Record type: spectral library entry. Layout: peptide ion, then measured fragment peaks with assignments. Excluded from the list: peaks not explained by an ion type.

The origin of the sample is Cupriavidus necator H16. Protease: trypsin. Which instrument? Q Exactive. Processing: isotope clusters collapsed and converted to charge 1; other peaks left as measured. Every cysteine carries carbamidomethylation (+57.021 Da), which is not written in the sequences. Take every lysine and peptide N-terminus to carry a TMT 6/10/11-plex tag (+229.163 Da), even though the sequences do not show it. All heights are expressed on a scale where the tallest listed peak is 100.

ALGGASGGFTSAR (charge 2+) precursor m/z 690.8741
112.088 (4) <immonium R-NH3>
120.082 (9) <immonium F>
157.109 (1) <y1-H2O>
158.093 (5) <y1-NH3>
175.120 (15) <y1>
186.088 (2) <internal-GGA>
229.131 (3) <y2-NH3>
230.171 (36) <intact tag>
246.157 (1) <y2>
273.121 (4) <internal-GGAS>
273.213 (11) <a1>
301.209 (21) <b1>
316.163 (2) <y3-NH3>
333.189 (1) <y3>
414.293 (8) <b2>
417.212 (1) <y4-NH3>
471.315 (2) <b3>
528.336 (2) <b4>
571.379 (1) <a5>
599.373 (4) <b5>
686.404 (3) <b6>
695.348 (1) <y7>
725.417 (3) <b7-H2O>
743.428 (2) <b7>
782.378 (1) <y8>
800.447 (12) <b8>
910.442 (3) <y10>
919.524 (2) <a9>
947.518 (5) <b9>
967.460 (14) <y11>
1048.566 (3) <b10>
1080.544 (8) <y12>
1135.593 (1) <b11>
1380.748 (100) <precursor>
Confidence: confident

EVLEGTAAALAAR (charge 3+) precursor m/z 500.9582
102.056 (27) <immonium E>
112.088 (13) <immonium R-NH3>
158.093 (23) <y1-NH3>
175.120 (64) <y1>
214.120 (7) <internal-AAA>
229.131 (12) <y2-NH3>
230.171 (100) <intact tag>
246.157 (11) <y2>
256.167 (14) <internal-AAL>
300.169 (9) <y3-NH3>
317.195 (29) <y3>
331.220 (5) <a1>
359.215 (24) <b1>
430.280 (35) <y4>
458.282 (61) <b2>
513.289 (5) <y11-H2O²⁺>
543.372 (5) <a3>
571.366 (49) <b3>
572.353 (48) <y6>
643.391 (23) <y7>
672.414 (7) <a4>
700.409 (26) <b4>
757.430 (27) <b5>
801.458 (6) <y9>
840.468 (36) <b6-H2O>
858.479 (10) <b6>
Confidence: confident

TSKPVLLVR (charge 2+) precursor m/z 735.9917
112.088 (2) <immonium R-NH3>
157.110 (1) <y1-H2O>
158.093 (2) <y1-NH3>
175.120 (17) <y1>
230.172 (25) <intact tag>
303.225 (1) <a1>
331.220 (2) <b1>
696.479 (3) <y6>
726.989 (2) <precursor-H2O²⁺>
747.514 (1) <a3>
775.511 (2) <b3>
971.636 (6) <b5>
1056.724 (1) <a6>
1084.716 (11) <b6>
1140.766 (3) <y8>
1169.808 (1) <a7>
1197.801 (9) <b7>
1296.863 (2) <b8>
1470.983 (100) <precursor>
Confidence: confident